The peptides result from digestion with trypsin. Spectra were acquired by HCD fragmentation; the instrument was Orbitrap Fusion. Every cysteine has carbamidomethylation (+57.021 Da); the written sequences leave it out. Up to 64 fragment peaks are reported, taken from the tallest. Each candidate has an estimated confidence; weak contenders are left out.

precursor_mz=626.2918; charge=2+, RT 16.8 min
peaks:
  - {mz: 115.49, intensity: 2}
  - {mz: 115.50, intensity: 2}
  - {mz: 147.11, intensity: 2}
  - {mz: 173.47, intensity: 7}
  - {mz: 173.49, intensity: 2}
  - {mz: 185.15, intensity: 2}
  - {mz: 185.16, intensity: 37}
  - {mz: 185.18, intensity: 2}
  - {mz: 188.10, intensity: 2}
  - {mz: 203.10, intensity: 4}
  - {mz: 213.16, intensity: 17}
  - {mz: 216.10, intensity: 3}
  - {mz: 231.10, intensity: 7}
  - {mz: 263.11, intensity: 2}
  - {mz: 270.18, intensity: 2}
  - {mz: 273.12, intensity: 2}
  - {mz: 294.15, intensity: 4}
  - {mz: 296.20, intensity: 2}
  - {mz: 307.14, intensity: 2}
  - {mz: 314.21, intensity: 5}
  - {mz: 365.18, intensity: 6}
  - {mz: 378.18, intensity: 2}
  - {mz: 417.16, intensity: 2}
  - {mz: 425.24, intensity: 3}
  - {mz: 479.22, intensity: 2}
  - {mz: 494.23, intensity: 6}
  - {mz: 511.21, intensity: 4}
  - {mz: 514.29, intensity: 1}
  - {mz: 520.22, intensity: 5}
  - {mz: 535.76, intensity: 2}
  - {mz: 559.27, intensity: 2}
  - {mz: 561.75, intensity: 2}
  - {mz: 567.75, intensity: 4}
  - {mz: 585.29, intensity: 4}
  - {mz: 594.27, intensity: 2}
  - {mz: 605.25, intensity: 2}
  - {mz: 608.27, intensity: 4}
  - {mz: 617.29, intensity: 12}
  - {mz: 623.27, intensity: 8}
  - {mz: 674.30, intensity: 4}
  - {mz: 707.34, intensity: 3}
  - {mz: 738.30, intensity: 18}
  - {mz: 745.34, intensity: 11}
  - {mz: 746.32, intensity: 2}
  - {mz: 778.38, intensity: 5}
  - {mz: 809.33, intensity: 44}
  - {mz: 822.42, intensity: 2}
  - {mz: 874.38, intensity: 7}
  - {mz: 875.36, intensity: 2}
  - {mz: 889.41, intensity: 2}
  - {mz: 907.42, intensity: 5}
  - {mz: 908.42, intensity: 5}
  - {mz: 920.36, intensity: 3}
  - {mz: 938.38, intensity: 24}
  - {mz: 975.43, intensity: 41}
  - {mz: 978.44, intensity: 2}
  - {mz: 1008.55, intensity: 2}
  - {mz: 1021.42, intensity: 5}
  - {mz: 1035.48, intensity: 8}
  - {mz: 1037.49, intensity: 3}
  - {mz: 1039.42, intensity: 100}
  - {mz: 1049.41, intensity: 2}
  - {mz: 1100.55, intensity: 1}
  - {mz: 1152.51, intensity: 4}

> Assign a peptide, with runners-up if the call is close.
{"VITEADEEAM[+15.9949]K": "confident, 99%"}

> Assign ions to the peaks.
- y9, 1039.42
- y7, 809.33
- y9-CH4SO, 975.43
- a2, 185.16
- y8, 938.38
- y6, 738.30
- b2, 213.16
- precursor-H2O^2, 617.29
- y7-CH4SO, 745.34
- y5, 623.27
- y8-CH4SO, 874.38
- internal TE, 231.10
- y4, 494.23
- y3, 365.18
- y9^2, 520.22
- y9-H2O, 1021.42
- b3, 314.21
- y10-H2O^2, 567.75
- y10, 1152.51
- y2, 294.15
- y6-CH4SO, 674.30
- internal TE-CO, 203.10
- y9-H2O^2, 511.21
- y8-H2O, 920.36
- b4-H2O, 425.24
- b3-H2O, 296.20
- internal TEAD, 417.16
- y1, 147.11
- y5-H2O, 605.25

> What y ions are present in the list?
y1, y2, y3, y4, y5, y6, y7, y8, y9 and y10.